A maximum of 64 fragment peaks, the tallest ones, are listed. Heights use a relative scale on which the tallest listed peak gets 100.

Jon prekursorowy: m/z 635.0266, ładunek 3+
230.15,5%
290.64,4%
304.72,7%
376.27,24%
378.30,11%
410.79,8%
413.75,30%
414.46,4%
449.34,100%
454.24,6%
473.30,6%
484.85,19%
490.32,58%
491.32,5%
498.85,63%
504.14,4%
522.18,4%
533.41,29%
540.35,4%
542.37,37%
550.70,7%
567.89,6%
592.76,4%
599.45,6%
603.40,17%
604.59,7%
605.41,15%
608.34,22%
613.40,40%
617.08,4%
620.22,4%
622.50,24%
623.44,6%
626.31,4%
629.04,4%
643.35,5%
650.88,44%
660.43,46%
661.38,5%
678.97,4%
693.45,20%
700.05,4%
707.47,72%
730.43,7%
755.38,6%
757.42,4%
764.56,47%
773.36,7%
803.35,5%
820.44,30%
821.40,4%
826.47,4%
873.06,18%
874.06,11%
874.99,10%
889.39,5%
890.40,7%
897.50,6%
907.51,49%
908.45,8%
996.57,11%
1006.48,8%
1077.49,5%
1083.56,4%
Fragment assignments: 376.27 (y1 +K(+229.16)), 490.32 (y2 +N), 603.40 (y3 +L), 660.43 (y4 +G), 820.44 (y5 +C(+57.02)), 410.79 (y5++), 907.51 (y6 +S), 1006.48 (y7 +V), 773.36 (y12++), 608.34 (b3 +(+229.16)-QIH), 304.72 (b3++), 378.30 (b4++ +F), 826.47 (b5 +A), 413.75 (b5++), 897.50 (b6 +A), 449.34 (b6++), 996.57 (b7 +V), 498.85 (b7++), 1083.56 (b8 +S), 542.37 (b8++), 622.50 (b9++ +C(+57.02)), 650.88 (b10++ +G), 707.47 (b11++ +L), 764.56 (b12++ +N), 473.30 (y2-NH3), 643.35 (y4-NH3), 533.41 (b8-H2O++), 613.40 (b9-H2O++), 491.32 (y2 isotope), 604.59 (y3 isotope), 661.38 (y4 isotope), 821.40 (y5 isotope), 908.45 (y6 isotope)
Assignment: (+229.16)-QIHFAAVSC(+57.02)GLNK(+229.16)
Confidence: 0.99
Lower-ranked matches: -
Chemical formula: C79[13C]8H141N21[15N]2O22S
Precursor mass error: +1.5 ppm
Cleavages seen: 11 of 12
Protein match: Inactive phospholipase C-like protein 2 (PLCL2, Q9UPR0)
Organism: Homo sapiens
Precursor neutral mass: 1902.058 Da
Order not shown by the fragments: I2-H3

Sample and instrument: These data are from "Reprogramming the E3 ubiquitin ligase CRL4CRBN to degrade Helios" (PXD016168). Material from Homo sapiens was analysed. Sample conditions: run type: fraction series; strain: Jurkat; material: cells; health: T-cell acute lymphoblastic leukemia cell line; time: 4 hours; tmt channels: vehicle (DMSO) x3, ALV1 1 µM, ALV2 1 µM; fraction: 5. Enzymatic digestion was performed using trypsin. Spectra from Orbitrap Fusion Lumos, fragmentation method CID. MS2 resolution: low (0.5 m/z tolerance).